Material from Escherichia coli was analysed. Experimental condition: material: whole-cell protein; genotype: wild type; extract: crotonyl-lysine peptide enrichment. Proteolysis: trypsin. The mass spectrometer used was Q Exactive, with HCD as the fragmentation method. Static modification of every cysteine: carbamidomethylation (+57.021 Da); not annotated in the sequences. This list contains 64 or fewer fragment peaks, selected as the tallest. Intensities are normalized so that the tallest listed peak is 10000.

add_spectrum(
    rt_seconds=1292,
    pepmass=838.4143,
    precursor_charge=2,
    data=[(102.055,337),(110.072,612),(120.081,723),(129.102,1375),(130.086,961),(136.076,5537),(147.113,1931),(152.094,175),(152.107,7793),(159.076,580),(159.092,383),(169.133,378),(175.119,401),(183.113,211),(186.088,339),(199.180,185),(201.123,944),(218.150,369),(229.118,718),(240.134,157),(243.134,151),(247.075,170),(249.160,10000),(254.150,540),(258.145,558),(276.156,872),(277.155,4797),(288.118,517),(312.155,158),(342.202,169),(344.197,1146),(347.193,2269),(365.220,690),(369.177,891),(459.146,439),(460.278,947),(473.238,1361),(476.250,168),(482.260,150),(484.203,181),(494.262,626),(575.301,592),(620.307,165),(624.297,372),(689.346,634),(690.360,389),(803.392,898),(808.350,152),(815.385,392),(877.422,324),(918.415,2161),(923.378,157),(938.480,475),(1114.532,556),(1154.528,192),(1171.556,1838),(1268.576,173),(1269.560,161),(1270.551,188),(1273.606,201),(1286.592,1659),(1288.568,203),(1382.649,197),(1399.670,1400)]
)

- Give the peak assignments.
  147.113 = y_1; 276.156 = y_2; 347.193 = y_3; 460.278 = y_4; 575.301 = y_5; 689.346 = y_6; 803.392 = y_7; 918.415 = y_8; 1114.532 = y_9; 1171.556 = y_10; 1286.592 = y_11; 1399.670 = y_12; 277.155 = b_2; 129.102 = y_1-H2O; 130.086 = y_1-NH3; 258.145 = y_2-H2O; 1154.528 = y_10-NH3; 1268.576 = y_11-H2O; 1269.560 = y_11-NH3; 1382.649 = b_12-H2O; 249.160 = a_2; 201.123 = internal-LD-CO; 229.118 = internal-LD; 254.150 = internal-GK(cr); 312.155 = internal-K(cr)D; 342.202 = internal-ILD; 369.177 = internal-DGK(cr); 459.146 = internal-DNND; 482.260 = internal-LDGK(cr); 484.203 = internal-DGK(cr)D; 102.055 = imm E; 136.076 = imm Y

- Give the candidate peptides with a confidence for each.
  YILDGK(cr)DNNDIAEK [secure, 99%]

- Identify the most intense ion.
  The peak at m/z 249.160 is a_2: the first 2 residues (YI), charge 1+, minus CO.

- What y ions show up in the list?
  y1, y2, y3, y4, y5, y6, y7, y8, y9, y10, y11 and y12.